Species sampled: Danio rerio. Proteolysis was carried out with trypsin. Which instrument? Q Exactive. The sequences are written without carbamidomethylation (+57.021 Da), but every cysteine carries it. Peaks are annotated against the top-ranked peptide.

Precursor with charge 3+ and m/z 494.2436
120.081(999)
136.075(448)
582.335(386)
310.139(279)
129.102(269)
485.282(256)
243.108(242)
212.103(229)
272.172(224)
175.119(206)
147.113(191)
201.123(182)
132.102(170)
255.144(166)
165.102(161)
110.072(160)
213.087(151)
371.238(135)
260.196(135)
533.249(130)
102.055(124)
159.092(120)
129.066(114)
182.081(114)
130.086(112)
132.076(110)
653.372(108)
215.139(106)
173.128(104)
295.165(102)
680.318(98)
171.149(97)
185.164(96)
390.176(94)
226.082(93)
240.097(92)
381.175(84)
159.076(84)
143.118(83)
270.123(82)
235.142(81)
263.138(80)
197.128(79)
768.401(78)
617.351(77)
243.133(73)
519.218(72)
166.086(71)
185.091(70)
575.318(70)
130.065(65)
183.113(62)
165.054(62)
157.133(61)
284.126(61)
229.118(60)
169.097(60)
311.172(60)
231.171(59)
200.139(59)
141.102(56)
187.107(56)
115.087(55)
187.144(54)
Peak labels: 175.119 y1; 272.172 y2; 371.238 y3; 485.282 y4; 582.335 y5; 653.372 y6; 768.401 y7; 243.108 b2; 390.176 b3; 519.218 b4; 255.144 y2-NH3; 226.082 b2-NH3; 284.126 int(PDA); 310.139 int(PPD); 311.172 int(PNV); 381.175 int(PPDA); 102.055 immonium E; 120.081 immonium F
Leading candidate: NQFEPPDAPNVPR
Match probability: 99%
Close rivals: none
Chemical formula: C65H97N19O21
Theoretical neutral mass: 1479.7106 Da
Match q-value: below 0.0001
Taxon: Danio rerio
Observed mass: 1479.709 Da